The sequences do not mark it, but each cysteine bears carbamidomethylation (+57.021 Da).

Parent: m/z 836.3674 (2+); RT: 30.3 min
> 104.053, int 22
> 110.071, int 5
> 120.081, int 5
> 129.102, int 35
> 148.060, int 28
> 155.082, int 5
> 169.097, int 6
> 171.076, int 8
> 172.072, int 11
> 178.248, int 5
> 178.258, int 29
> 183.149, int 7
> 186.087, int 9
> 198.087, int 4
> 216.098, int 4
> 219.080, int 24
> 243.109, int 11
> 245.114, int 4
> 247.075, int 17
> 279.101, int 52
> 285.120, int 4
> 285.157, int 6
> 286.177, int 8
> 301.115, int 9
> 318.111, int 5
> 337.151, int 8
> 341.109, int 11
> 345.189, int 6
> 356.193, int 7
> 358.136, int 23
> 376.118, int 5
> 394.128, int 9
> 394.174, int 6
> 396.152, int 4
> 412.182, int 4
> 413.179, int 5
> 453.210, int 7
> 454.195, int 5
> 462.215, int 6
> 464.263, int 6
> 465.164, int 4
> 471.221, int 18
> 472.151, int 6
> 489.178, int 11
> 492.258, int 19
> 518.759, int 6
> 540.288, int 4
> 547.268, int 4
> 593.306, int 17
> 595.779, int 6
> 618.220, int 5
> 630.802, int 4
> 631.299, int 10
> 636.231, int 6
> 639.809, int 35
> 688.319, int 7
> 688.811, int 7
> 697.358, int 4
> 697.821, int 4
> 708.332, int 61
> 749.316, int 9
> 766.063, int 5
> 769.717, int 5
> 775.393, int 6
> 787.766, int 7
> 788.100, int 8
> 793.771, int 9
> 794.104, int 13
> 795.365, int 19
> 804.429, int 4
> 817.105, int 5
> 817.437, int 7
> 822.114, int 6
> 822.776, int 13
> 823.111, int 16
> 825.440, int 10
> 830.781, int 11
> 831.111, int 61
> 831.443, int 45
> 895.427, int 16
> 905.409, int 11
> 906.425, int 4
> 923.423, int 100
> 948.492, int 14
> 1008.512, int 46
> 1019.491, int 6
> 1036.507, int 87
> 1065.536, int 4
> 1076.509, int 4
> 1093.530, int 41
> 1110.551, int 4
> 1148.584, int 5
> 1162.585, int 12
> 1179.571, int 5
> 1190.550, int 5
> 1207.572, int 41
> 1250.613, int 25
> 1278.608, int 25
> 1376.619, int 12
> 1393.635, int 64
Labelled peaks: y1 +E at 148.060 | y2 +M at 279.101 | y3 +D at 394.128 | y4 +A at 465.164 | y6 +GN at 636.231 | y7 +L at 749.316 | b3 +RST at 345.189 | b4 +F at 492.258 | b5 +T at 593.306 | b6 +D at 708.332 | b7 +S at 795.365 | b8 +Q at 923.423 | b8^2 at 462.215 | b9 +L at 1036.507 | b9^2 at 518.759 | b10 +G at 1093.530 | b10^2 at 547.268 | b11 +N at 1207.572 | b12 +A at 1278.608 | b12^2 at 639.809 | b13 +D at 1393.635 | y3-H2O at 376.118 | y6-H2O at 618.220 | b8-H2O at 905.409 | b8-H2O^2 at 453.210 | b10-NH3 at 1076.509 | b11-NH3 at 1190.550 | b11-NH3^2 at 595.779 | b12-H2O^2 at 630.802 | b12-NH3^2 at 631.299 | b13-NH3 at 1376.619 | b13-H2O^2 at 688.319 | b13-NH3^2 at 688.811 | a4 at 464.263 | a8 at 895.427 | a9 at 1008.512 | a10 at 1065.536 | a11 at 1179.571 | a12 at 1250.613 | int. GN at 172.072 | int. NA at 186.087 | int. SQ-H2O at 198.087 | int. SQ at 216.098 | int. DM-CO at 219.080 | int. GNA at 243.109 | int. DM at 247.075 | int. LGN at 285.157 | int. NAD at 301.115 | int. ADM at 318.111 | int. LGNA at 356.193 | int. GNAD at 358.136 | immonium M at 104.053 | immonium F at 120.081
Top candidate: RSTFTDSQLGNADME [99%]
Mods: none | Formula: C67H106N20O28S | Calculated mass: 1670.7206 Da | Precursor mass error: -0.2 ppm | Share of listed intensity explained: 67% | Bonds covered: 12 of 14 | Protein: Plakophilin-2 (PKP2, Q99959) | Position in protein: 336-350 | Observed mass: 1670.720 Da | Residues the ladder does not order: R1-T3

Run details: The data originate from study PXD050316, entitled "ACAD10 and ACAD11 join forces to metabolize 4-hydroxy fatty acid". Sample organism: Homo sapiens. Enzyme used for proteolysis: Glu-C. MS2 spectra: HCD, acquired on Orbitrap Fusion Lumos.